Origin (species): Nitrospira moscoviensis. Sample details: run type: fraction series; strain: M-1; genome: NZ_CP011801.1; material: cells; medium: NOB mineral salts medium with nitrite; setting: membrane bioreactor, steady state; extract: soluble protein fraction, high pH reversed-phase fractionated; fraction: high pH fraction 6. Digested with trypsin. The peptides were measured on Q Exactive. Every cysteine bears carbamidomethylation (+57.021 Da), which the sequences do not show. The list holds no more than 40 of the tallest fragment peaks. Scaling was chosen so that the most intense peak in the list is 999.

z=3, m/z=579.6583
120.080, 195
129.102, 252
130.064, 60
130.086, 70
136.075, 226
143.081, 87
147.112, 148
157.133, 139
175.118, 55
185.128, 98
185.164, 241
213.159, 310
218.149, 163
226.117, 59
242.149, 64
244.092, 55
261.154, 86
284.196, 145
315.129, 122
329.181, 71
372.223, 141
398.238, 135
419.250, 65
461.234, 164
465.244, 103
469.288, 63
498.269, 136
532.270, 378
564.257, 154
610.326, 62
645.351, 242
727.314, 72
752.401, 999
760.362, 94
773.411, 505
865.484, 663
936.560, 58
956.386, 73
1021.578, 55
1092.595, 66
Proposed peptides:
1. AAGIRPADLVGAIANEAK, 0.99
Monoisotopic mass: 1735.9581 Da; Error: -2.9 ppm; Bonds covered: 11 of 17; Protein match: DEAD-box ATP-dependent RNA helicase RhpA (deaD, A0A0K2GCU7); Residues: 510-527; Order taken from the database: G3-R5, P6-D8, N15-E16
Peak labels:
ion	m/z
y1-H2O	129.102
y1-NH3	130.086
b2	143.081
y1	147.112
int. AI-CO	157.133
int. AI	185.128
int. LV-CO	185.164
int. LV	213.159
y2	218.149
int. AGI	242.149
int. NE	244.092
int. ANE	315.129
y3-H2O	329.181
y4	461.234
b5	469.288
y5	532.270
y6	645.351
b8	752.401
y8	773.411
b9	865.484
b11	1021.578
Probably mixed in: RFEMYNDTVLGFNK (3+), giving y2 261.154, y4 465.244, b4 564.257, b5 727.314, b7 956.386